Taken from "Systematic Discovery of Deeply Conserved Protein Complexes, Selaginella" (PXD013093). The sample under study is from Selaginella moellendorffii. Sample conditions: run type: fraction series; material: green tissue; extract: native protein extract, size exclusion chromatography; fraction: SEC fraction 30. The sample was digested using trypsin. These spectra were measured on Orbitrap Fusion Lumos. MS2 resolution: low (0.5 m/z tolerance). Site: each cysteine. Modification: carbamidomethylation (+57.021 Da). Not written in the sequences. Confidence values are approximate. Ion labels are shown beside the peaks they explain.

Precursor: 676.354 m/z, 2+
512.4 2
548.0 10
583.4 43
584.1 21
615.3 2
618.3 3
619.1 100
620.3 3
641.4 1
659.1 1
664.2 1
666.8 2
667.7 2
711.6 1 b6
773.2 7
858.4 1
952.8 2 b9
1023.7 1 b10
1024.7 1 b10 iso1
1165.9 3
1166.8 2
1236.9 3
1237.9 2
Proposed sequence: PAWQEVVAAAAAAP [90%]
Elemental formula: C62H94N16O18 | Calculated mass: 1350.6932 Da | Cleavages seen: 3 of 13 | Measured neutral mass: 1350.693 Da